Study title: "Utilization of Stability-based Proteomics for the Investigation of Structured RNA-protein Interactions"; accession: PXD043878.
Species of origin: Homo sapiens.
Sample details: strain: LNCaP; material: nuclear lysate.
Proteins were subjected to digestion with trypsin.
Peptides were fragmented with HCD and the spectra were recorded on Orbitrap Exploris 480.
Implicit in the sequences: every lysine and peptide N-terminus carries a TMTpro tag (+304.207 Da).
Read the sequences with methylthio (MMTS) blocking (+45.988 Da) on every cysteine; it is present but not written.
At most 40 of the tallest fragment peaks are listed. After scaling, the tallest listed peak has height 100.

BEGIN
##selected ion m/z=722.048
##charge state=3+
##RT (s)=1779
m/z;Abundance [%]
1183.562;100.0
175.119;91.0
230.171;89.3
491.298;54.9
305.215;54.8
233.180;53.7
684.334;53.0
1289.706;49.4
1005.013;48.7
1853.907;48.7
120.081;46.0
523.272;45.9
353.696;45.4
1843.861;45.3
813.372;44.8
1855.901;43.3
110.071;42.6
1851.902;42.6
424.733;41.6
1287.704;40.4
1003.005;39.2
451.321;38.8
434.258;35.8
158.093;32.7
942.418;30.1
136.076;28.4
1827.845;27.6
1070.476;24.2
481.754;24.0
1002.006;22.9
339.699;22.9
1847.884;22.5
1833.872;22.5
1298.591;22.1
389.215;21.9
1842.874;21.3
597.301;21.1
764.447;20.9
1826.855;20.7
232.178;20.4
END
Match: EKDIQEESTFSSR - 99%
Theoretical neutral mass: 2163.1305 Da
From protein: Leucine-rich PPR motif-containing protein, mitochondrial (LRPPRC, P42704)
Location: 65-77
Organism: Homo sapiens
Measured neutral mass: 2163.122 Da
Assigned peaks: 120.08 imm(F); 158.09 y1-17; 175.12 y1; 305.22 cleaved tag; 434.26 b1; 491.30 b3^2; 597.30 y5; 684.33 y6; 813.37 y7; 942.42 y8; 1070.48 y9; 1183.56 y10; 1298.59 y11